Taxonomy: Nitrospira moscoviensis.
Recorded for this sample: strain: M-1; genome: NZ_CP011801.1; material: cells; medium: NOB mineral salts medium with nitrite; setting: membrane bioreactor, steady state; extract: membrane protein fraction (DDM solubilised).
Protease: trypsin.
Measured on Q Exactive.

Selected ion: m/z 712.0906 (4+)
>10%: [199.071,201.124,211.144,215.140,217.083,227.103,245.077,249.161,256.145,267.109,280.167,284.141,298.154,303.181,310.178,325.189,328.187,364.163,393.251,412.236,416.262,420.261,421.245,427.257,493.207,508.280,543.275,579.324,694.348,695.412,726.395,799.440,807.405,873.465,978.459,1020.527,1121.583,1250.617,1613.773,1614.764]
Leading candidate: DEPWKMTGSSLPEHETFFFYLQR
Assignment confidence: high, 99%
Lower-ranked matches: none in contention
Modified residues: none; Calculated mass: 2844.3218 Da; Error: +4.1 ppm; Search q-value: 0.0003; Measured neutral mass: 2844.333 Da; Residues the ladder does not order: D1-E2, P3-L11, P12-E13, Q22-R23
Matched peaks: 201.124 (int SL), 211.144 (int LP), 217.083 (a2), 227.103 (int EP), 245.077 (b2), 256.145 (int PW-CO), 267.109 (int EH), 284.141 (int PW), 303.181 (y2), 364.163 (int PEH), 412.236 (int PWK), 416.262 (y3), 493.207 (int PEHE), 543.275 (int PWKM), 579.324 (y4), 694.348 (y10(2+)), 726.395 (y5), 807.405 (y12(2+)), 873.465 (y6), 1020.527 (y7), 1121.583 (y8), 1250.617 (y9), 1613.773 (y12), 1614.764 (y12+i)